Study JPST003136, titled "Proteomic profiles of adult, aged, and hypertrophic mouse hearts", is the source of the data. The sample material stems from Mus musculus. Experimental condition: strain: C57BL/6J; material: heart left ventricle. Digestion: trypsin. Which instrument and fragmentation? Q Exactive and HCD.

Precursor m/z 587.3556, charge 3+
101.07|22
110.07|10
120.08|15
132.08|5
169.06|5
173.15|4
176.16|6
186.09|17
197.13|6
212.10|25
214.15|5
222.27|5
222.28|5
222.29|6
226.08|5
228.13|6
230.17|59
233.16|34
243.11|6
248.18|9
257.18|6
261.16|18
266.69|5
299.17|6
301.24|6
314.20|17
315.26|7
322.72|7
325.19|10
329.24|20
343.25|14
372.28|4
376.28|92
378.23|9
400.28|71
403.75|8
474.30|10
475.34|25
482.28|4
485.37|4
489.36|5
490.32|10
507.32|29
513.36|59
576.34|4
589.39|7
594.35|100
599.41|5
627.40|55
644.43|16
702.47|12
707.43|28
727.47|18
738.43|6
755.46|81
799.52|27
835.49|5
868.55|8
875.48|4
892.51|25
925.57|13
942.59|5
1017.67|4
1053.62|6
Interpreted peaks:
376.28  y1 +K[TMT6plex]
507.32  y2 +M
594.35  y3 +S
707.43  y4 +I
835.49  y5 +Q
892.51  y6 +G
329.24  b1 +[TMT6plex]-V
400.28  b2 +A
513.36  b3 +L
627.40  b4 +N
755.46  b5 +Q
868.55  b6 +I
925.57  b7 +G
1053.62  b8 +Q
576.34  y3-H2O
875.48  y6-NH3
738.43  b5-NH3
301.24  a1
372.28  a2
485.37  a3
599.41  a4
727.47  a5
186.09  int. GQ
228.13  int. LN
243.11  int. NQ
299.17  int. ALN
101.07  imm. Q
230.17  whole tag
Peptide call: [TMT6plex]-VALNQIGQISMK[TMT6plex]
Probability correct: 99%
Other candidates: -
Modified residues: a TMT 6/10/11-plex tag on the N-terminus and a TMT 6/10/11-plex tag on K12 | Theoretical neutral mass: 1759.0432 Da | Error: +1.0 ppm | Backbone bonds with an ion: 11 of 11 | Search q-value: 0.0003 | Protein match: Ribosome-recycling factor, mitochondrial (Mrrf, Q9D6S7) | Protein positions: 128-139 | Taxon: Mus musculus | Neutral mass: 1759.045 Da